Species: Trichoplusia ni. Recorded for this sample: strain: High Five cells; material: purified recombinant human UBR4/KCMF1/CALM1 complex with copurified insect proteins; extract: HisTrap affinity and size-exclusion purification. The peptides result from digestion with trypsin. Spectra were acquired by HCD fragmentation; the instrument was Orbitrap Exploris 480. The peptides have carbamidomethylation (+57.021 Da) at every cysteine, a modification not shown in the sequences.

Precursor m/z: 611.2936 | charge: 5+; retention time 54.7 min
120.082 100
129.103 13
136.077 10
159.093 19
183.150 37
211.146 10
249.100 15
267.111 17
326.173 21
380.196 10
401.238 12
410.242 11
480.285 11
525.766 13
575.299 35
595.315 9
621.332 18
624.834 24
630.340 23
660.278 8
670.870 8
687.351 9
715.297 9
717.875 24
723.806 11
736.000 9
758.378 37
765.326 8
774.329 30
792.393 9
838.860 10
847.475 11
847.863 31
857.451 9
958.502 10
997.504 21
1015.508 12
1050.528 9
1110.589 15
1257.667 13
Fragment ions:
120.082 F immonium
129.103 y1-18
183.150 internal PI-28
211.146 internal PI
249.100 b2-18
267.111 b2
326.173 internal PID
380.196 b3
621.332 b11-18(2+)
630.340 b11(2+)
670.870 b12-18(2+)
715.297 y12-17(2+)
723.806 y12(2+)
765.326 y13-18(2+)
774.329 y13(2+)
792.393 y7
838.860 y14-18(2+)
847.475 b7
847.863 y14(2+)
Top hit: EHLEKPIPIDSVFTQDEMIDCIGVTK with a potassium ion in place of a proton (+37.956 Da); the site is not settled
Chance of being right: 40%
Precursor neutral mass: 3051.432 Da